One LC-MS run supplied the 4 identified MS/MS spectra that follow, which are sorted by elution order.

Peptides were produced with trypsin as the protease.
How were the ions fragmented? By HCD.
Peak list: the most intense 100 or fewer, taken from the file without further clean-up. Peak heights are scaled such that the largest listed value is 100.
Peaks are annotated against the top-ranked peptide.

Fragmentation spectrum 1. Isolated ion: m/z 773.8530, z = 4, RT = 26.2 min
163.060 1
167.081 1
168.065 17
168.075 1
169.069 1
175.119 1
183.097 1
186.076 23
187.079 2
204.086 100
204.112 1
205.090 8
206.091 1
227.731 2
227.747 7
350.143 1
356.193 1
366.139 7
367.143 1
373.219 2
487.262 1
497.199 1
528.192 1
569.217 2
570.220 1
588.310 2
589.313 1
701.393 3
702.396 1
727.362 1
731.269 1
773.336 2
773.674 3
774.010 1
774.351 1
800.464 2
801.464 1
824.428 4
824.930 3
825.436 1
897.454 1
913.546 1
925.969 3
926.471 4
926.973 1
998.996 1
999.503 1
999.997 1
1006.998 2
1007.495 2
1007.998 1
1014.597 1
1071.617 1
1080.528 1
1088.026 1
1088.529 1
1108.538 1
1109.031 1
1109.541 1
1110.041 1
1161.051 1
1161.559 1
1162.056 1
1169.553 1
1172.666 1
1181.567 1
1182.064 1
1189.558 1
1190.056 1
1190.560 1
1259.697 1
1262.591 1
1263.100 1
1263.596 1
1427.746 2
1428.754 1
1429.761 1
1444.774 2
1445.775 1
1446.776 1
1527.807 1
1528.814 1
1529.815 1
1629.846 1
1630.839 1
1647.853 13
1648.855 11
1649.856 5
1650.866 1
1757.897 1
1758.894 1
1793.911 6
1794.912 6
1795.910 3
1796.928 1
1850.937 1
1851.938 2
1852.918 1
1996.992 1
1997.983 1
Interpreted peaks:
* 373.219 = y3
* 487.262 = y4
* 588.310 = y5
* 701.393 = y6
* 800.464 = y7
* 168.065 = HexNAc-2H2O oxonium
* 186.076 = HexNAc-H2O oxonium
* 204.086 = HexNAc oxonium
* 366.139 = HexHexNAc oxonium
* 824.428 = Y1++
* 925.969 = Y2++
* 1006.998 = Y3++
* 1444.774 = Y0
* 1647.853 = Y1
* 1793.911 = Y1+Fuc
* 1850.937 = Y2
* 169.069 = HexNAc-2H2O oxonium M+1
* 187.079 = HexNAc-H2O oxonium M+1
* 205.090 = HexNAc oxonium M+1
* 206.091 = HexNAc oxonium M+2
* 367.143 = HexHexNAc oxonium M+1
* 589.313 = y5 M+1
* 702.396 = y6 M+1
* 801.464 = y7 M+1
* 824.930 = Y1++ M+1
* 825.436 = Y1++ M+2
* 926.471 = Y2++ M+1
* 926.973 = Y2++ M+2
* 1007.495 = Y3++ M+1
* 1007.998 = Y3++ M+2
* 1445.775 = Y0 M+1
* 1446.776 = Y0 M+2
* 1648.855 = Y1 M+1
* 1649.856 = Y1 M+2
* 1650.866 = Y1 M+3
* 1794.912 = Y1+Fuc M+1
* 1795.910 = Y1+Fuc M+2
* 1796.928 = Y1+Fuc M+3
* 1851.938 = Y2 M+1
Putative peptide: AN[Glycan:HexNAc5Hex3Fuc1]STGTLVITNPTR
Posterior probability: 0.90
Share of listed intensity explained: 80%
Precursor neutral mass: 3091.383 Da
Residues the ladder does not order: A1-L7, P12-R14

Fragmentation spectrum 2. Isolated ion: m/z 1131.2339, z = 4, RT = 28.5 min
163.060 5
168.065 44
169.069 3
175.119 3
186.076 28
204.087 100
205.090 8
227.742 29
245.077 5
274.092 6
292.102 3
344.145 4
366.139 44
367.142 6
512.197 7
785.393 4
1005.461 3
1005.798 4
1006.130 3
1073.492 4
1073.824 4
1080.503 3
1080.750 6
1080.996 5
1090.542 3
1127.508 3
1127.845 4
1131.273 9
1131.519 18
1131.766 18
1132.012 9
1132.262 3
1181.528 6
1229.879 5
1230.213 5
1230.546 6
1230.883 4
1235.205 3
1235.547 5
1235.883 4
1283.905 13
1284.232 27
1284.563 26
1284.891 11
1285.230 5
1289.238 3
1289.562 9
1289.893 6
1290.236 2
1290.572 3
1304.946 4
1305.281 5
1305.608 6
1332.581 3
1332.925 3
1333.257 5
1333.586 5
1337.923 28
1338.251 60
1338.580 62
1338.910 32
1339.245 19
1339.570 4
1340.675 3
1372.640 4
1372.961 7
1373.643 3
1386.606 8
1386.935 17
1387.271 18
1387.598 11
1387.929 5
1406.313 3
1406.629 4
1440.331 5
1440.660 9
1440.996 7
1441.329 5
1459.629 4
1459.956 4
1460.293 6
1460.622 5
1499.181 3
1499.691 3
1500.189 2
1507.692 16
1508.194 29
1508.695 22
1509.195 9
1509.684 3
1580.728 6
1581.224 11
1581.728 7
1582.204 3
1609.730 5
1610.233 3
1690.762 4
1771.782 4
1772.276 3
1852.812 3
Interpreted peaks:
* 175.119 = y1
* 245.077 = b2
* 344.145 = b3
* 1459.629 = b12
* 168.065 = HexNAc-2H2O oxonium
* 186.076 = HexNAc-H2O oxonium
* 204.087 = HexNAc oxonium
* 274.092 = NeuAc-H2O oxonium
* 292.102 = NeuAc oxonium
* 366.139 = HexHexNAc oxonium
* 1005.461 = Y1+++
* 1235.205 = Y5+++
* 1507.692 = Y1++
* 169.069 = HexNAc-2H2O oxonium M+1
* 205.090 = HexNAc oxonium M+1
* 367.142 = HexHexNAc oxonium M+1
* 1005.798 = Y1+++ M+1
* 1006.130 = Y1+++ M+2
* 1235.547 = Y5+++ M+1
* 1235.883 = Y5+++ M+2
* 1460.622 = b12 M+1
* 1508.194 = Y1++ M+1
* 1508.695 = Y1++ M+2
* 1509.195 = Y1++ M+3
Putative peptide: EDVVFTC[Carbamidomethyl]QVEHDSQPAITENHTVR carrying about 1711 Da of N-glycan of unsettled composition
Posterior probability: 0.90
Precursor neutral mass: 4520.906 Da

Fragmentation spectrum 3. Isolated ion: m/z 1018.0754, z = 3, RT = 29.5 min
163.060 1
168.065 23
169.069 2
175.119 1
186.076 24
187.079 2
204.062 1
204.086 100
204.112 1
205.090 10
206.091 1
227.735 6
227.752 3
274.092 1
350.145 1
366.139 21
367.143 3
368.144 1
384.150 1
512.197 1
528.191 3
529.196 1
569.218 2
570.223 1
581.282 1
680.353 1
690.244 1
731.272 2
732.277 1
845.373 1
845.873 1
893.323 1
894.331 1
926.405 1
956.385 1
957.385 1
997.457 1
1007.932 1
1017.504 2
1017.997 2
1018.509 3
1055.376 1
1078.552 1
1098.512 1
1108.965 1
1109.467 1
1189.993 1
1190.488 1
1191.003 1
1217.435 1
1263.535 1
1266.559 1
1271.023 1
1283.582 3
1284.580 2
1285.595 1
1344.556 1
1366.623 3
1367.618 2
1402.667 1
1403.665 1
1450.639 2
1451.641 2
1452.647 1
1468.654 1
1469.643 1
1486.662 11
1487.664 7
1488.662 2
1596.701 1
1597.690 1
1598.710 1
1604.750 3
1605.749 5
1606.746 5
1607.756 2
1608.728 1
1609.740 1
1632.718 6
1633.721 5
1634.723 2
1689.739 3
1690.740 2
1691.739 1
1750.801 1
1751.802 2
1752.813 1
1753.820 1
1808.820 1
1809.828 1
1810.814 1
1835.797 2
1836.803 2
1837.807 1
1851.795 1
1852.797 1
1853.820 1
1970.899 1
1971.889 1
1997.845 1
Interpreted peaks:
* 680.353 = y5
* 997.457 = y8
* 168.065 = HexNAc-2H2O oxonium
* 186.076 = HexNAc-H2O oxonium
* 204.086 = HexNAc oxonium
* 366.139 = HexHexNAc oxonium
* 528.191 = Hex2HexNAc oxonium
* 1283.582 = Y0
* 1486.662 = Y1
* 1632.718 = Y1+Fuc
* 1689.739 = Y2
* 1835.797 = Y2+Fuc
* 1851.795 = Y3
* 169.069 = HexNAc-2H2O oxonium M+1
* 187.079 = HexNAc-H2O oxonium M+1
* 205.090 = HexNAc oxonium M+1
* 206.091 = HexNAc oxonium M+2
* 367.143 = HexHexNAc oxonium M+1
* 368.144 = HexHexNAc oxonium M+2
* 529.196 = Hex2HexNAc oxonium M+1
* 1284.580 = Y0 M+1
* 1487.664 = Y1 M+1
* 1488.662 = Y1 M+2
* 1633.721 = Y1+Fuc M+1
* 1634.723 = Y1+Fuc M+2
* 1690.740 = Y2 M+1
* 1691.739 = Y2 M+2
* 1836.803 = Y2+Fuc M+1
* 1837.807 = Y2+Fuc M+2
* 1852.797 = Y3 M+1
Putative peptide: N[Glycan:HexNAc4Hex5Fuc1]ATGMEVGWYR
Posterior probability: 0.90
Share of listed intensity explained: 73%
Precursor neutral mass: 3051.204 Da
Residues the ladder does not order: N1-T3, G4-E6, V7-R11

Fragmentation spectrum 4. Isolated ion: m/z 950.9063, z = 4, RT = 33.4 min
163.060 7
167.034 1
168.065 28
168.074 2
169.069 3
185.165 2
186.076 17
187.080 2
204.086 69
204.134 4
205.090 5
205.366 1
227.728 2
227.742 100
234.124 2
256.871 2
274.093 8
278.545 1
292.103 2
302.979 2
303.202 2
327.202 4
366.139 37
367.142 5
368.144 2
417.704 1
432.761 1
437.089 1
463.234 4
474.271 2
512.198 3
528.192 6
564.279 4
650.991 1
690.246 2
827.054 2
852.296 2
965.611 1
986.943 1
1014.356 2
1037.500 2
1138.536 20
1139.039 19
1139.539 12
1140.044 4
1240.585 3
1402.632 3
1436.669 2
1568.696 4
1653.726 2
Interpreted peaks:
* 204.134 = y2
* 303.202 = y3
* 463.234 = y4
* 564.279 = y5
* 1436.669 = y14
* 327.202 = b3
* 474.271 = b4
* 185.165 = a2
* 168.065 = HexNAc-2H2O oxonium
* 186.076 = HexNAc-H2O oxonium
* 204.086 = HexNAc oxonium
* 366.139 = HexHexNAc oxonium
* 512.198 = HexHexNAcFuc oxonium
* 528.192 = Hex2HexNAc oxonium
* 827.054 = Y2+++
* 1138.536 = Y1++
* 169.069 = HexNAc-2H2O oxonium M+1
* 187.080 = HexNAc-H2O oxonium M+1
* 205.090 = HexNAc oxonium M+1
* 367.142 = HexHexNAc oxonium M+1
* 368.144 = HexHexNAc oxonium M+2
* 1139.039 = Y1++ M+1
* 1139.539 = Y1++ M+2
* 1140.044 = Y1++ M+3
Putative peptide: VINFYAGANQSMNVTC[Carbamidomethyl]VGK with an N-glycan of about 1728 Da, composition not settled
Posterior probability: 0.90
Precursor neutral mass: 3799.596 Da